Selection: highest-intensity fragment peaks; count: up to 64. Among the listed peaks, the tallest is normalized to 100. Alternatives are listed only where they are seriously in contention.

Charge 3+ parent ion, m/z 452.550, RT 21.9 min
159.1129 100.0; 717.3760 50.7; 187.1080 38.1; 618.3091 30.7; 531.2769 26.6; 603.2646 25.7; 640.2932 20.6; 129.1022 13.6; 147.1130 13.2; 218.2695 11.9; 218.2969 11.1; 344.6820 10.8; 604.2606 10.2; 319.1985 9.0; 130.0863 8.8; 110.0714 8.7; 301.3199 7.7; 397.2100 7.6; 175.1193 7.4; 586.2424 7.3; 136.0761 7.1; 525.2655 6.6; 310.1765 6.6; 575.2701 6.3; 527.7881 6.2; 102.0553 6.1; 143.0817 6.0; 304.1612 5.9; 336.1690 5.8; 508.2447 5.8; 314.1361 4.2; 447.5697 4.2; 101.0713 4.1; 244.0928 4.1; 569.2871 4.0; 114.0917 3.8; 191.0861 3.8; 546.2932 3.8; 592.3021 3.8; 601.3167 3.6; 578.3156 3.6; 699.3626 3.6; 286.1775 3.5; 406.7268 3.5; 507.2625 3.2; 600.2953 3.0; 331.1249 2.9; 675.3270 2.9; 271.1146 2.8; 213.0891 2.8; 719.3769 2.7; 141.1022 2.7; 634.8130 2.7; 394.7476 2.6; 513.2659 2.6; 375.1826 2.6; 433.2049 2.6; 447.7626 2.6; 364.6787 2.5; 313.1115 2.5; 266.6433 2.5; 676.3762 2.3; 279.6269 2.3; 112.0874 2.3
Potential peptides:
  SMRNNIDQSYK [99%]
Mods: none; Formula: C55H90N18O20S; Share of listed intensity explained: 26%; Backbone bonds with an ion: 9 of 10; From protein: Dehydrogenase/reductase SDR family member 7 (Dhrs7, Q9CXR1); Neutral mass: 1354.628 Da
Matched peaks: 101.07 -> immonium Q | 112.09 -> immonium R-NH3 | 129.10 -> y(1)-H2O | 130.09 -> y(1)-NH3 | 136.08 -> immonium Y | 147.11 -> y(1) | 191.09 -> a(2) | 310.18 -> y(2) | 331.12 -> int DQS | 375.18 -> b(3) | 397.21 -> y(3) | 507.26 -> y(4)-H2O | 508.24 -> y(4)-NH3 | 525.27 -> y(4) | 569.29 -> y(9)^2 | 575.27 -> a(5) | 586.24 -> b(5)-NH3 | 603.26 -> b(5) | 634.81 -> y(10)^2 | 640.29 -> y(5)

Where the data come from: The sample was sourced from Mus musculus. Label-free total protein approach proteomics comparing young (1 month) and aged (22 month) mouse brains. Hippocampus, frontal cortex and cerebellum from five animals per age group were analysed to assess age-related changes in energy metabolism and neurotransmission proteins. Conditions of this sample: strain: C57BL/10J; extract: SDS lysate, MED FASP LysC and trypsin digest. The proteins had been digested by trypsin. The fragmentation method was HCD, and the measurements were made on Q Exactive HF.